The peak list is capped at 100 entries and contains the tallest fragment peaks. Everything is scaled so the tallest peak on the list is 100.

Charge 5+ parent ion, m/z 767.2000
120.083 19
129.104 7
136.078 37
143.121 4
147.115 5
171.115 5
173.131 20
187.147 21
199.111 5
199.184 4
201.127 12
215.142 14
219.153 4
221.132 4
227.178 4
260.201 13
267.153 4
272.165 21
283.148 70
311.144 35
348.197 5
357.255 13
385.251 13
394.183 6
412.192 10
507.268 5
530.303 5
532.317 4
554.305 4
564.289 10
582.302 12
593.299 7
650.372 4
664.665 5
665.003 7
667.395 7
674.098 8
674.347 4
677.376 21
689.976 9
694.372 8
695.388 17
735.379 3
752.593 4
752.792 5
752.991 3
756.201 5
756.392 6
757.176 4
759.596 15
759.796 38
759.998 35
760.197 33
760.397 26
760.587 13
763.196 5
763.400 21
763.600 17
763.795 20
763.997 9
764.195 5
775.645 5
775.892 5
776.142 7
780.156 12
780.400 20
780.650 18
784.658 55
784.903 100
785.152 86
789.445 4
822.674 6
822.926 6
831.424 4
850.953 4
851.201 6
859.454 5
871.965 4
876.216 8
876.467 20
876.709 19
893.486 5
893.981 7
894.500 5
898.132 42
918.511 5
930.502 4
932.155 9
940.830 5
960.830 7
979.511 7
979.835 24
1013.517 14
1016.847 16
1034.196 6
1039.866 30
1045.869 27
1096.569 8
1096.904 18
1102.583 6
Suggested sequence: YFTLGLPTGSTPLGC(cam)YKKLIEYHKNGHLSFKYV
Est. probability: 60%
Could also be: n/a
Observed mass: 3830.964 Da
Matched peaks:
m/z 120.083: immonium F
m/z 136.078: immonium Y
m/z 272.165: int(TLG)
m/z 283.148: a2
m/z 311.144: b2
m/z 348.197: int(LSF)
m/z 385.251: int(TLGL)
m/z 394.183: b3-H2O
m/z 412.192: b3
m/z 507.268: b4-H2O
m/z 554.305: a5
m/z 564.289: b5-H2O
m/z 582.302: b5
m/z 667.395: a6
m/z 677.376: b6-H2O
m/z 695.388: b6
m/z 859.454: y14-NH3(2+)
m/z 876.467: y7-NH3
m/z 893.486: b8

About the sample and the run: In terms of species, the sample is from Homo sapiens. The method of fragmentation was HCD.